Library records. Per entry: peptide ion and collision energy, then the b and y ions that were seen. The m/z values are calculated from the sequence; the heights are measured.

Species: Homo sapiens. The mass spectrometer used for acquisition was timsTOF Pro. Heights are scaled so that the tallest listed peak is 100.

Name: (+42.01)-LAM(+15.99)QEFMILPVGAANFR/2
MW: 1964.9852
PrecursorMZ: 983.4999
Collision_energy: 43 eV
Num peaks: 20
227.139 4 b2
374.174 27 b3
436.230 20 y3
502.233 8 b4
507.267 19 y4
578.305 27 y5
631.276 80 b5
635.326 11 y6
734.394 8 y7
778.344 58 b6
831.447 100 y8
909.384 22 b7
944.531 75 y9
1022.469 20 b8
1057.615 27 y10
1135.553 41 b9
1188.656 39 y11
1232.605 4 b10
1335.724 16 y12
1464.767 12 y13

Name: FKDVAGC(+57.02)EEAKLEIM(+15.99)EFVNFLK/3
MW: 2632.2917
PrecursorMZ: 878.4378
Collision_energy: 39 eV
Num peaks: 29
276.171 88 b2
391.198 40 b3
407.265 53 y3
490.266 75 b4
521.308 72 y4
522.265 64 y8++
618.290 59 b11++
618.325 100 b6
620.377 55 y5
699.870 53 y11++
739.353 33 b13++
767.445 51 y6
778.355 26 b7
799.437 56 y13++
863.958 13 y14++
869.413 47 b15++
928.479 74 y15++
933.934 67 b16++
1008.494 62 y16++
1036.440 53 b9
1037.005 55 y17++
1043.523 29 y8
1072.524 49 y18++
1114.024 24 b19++
1122.058 80 y19++
1179.571 73 y20++
1235.573 12 b11
1398.734 29 y11
1477.699 69 b13

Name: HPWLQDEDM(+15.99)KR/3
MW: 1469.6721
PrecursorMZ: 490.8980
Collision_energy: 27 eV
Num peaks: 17
225.628 63 y3++
235.119 100 b2
283.142 40 y4++
303.214 78 y2
347.663 36 y5++
421.198 15 b3
450.249 50 y3
525.748 40 y8++
534.282 66 b4
565.276 60 y4
618.788 36 y9++
662.341 23 b5
667.314 31 y10++
777.368 15 b6
809.346 24 y6
937.404 46 y7
1050.488 17 y8

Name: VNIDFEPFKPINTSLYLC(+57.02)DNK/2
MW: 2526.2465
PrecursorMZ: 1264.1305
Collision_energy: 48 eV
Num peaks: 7
376.183 96 y3
442.230 72 b4
536.213 100 y4
649.297 61 y5
718.341 28 b6
812.361 15 y6
1090.557 68 b9

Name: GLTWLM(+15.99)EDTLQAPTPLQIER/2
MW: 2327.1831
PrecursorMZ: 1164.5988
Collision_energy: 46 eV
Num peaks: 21
304.162 91 y2
417.246 83 y3
458.240 27 b4
545.304 34 y4
571.324 26 b5
658.388 89 y5
718.359 49 b6
755.441 70 y6
847.402 13 b7
856.489 51 y7
953.541 29 y8
962.429 72 b8
1024.579 100 y9
1063.476 47 b9
1152.637 53 y10
1176.561 11 b10
1265.721 63 y11
1304.619 26 b11
1375.656 26 b12
1573.757 13 b14
1610.838 23 y14

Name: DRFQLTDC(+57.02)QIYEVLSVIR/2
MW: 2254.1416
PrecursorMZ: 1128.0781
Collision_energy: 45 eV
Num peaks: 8
474.303 100 y4
547.262 43 b4
587.388 80 y5
660.346 91 b5
686.456 14 y6
761.394 23 b6
876.421 70 b7
1379.735 56 y11